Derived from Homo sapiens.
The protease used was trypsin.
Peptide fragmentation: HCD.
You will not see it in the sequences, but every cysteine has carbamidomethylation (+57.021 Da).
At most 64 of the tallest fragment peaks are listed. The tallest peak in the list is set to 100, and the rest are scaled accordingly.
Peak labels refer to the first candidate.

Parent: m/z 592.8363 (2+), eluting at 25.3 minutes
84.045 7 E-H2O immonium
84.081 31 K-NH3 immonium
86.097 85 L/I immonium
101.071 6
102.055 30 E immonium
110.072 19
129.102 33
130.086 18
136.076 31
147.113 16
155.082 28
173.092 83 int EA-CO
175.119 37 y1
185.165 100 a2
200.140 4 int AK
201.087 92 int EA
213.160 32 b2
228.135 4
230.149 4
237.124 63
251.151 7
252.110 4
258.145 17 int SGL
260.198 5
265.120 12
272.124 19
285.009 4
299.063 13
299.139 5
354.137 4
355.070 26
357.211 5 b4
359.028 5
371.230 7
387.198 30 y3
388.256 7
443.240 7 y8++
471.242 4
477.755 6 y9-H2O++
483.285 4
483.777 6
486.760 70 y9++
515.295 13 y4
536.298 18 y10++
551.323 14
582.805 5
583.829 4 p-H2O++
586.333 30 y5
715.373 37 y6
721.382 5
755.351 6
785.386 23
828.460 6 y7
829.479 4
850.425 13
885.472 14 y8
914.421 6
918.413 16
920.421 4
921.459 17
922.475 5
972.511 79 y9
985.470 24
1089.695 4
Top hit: LVSGLEAKPDR (prob. 0.99)
Mods: none; Precursor error: +1.7 ppm; Explained intensity: 63%; Backbone bonds with an ion: 9 of 10; Protein: T-box transcription factor TBX3 (TBX3, O15119); Taxon: Homo sapiens; Measured neutral mass: 1183.658 Da